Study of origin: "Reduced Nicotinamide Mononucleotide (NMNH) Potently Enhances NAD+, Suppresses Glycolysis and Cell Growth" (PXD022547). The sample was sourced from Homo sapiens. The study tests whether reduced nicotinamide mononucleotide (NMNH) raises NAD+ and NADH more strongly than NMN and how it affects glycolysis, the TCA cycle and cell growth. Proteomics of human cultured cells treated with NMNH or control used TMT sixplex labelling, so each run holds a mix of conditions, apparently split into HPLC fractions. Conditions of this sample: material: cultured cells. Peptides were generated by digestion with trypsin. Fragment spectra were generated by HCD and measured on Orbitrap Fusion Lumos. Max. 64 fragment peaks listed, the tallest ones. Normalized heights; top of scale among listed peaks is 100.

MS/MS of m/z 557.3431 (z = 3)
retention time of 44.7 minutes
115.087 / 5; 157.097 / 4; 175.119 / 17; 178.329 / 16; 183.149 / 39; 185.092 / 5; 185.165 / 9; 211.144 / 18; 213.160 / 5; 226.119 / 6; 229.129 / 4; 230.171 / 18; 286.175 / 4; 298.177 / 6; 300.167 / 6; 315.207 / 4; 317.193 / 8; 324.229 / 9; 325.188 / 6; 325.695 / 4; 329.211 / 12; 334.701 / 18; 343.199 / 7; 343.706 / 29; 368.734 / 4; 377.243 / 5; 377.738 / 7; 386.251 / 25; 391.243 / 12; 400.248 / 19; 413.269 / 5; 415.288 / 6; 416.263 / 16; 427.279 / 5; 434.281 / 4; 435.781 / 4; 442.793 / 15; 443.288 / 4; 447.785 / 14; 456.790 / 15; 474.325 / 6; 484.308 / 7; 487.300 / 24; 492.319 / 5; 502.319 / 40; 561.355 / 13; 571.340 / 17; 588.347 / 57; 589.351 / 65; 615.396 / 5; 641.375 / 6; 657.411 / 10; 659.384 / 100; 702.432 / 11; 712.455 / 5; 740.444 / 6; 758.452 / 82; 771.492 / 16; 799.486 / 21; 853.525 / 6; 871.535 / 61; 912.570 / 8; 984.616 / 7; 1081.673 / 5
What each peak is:
* 659.38 = y7
* 758.45 = y8
* 589.35 = b4
* 871.54 = y9
* 588.35 = y6
* 502.32 = b3
* 183.15 = int(PI-28)
* 343.71 = b5^2
* 487.30 = y5
* 799.49 = b6
* 400.25 = b6^2
* 334.70 = b5-18^2
* 211.14 = int(PI)
* 230.17 = tag ion
* 175.12 = y1
* 571.34 = b4-18
* 416.26 = y4
* 771.49 = a6
* 456.79 = b7^2
* 447.79 = b7-18^2
* 561.36 = a4
* 391.24 = b6-18^2
* 324.23 = int(PIL)
* 185.17 = int(LV-28)
* 317.19 = y3
* 912.57 = b7
* 484.31 = b3-18
* 984.62 = y10
* 343.20 = int(VATA)
* 740.44 = y8-18
* 415.29 = int(GK(+229.16))
* 641.38 = y7-18
* 853.53 = y9-18
* 300.17 = y3-17
* 298.18 = int(SPI)
* 474.33 = a3
* 1081.67 = y11
* 185.09 = int(SP)
* 213.16 = int(LV)
* 229.13 = y2-17
* 286.18 = b4-18^2
* 157.10 = int(SP-28)
Hits: {"SGK(+229.16)SPILVATAVAAR": "99%"}
Modifications: a TMT 6/10/11-plex tag on K3
Chemical formula: C71[13C]4H133N20[15N]O21
Calculated monoisotopic mass: 1669.0089 Da
Matched intensity: 83%
Precursor neutral mass: 1669.007 Da
Order not fixed by the main ion series: S1-K3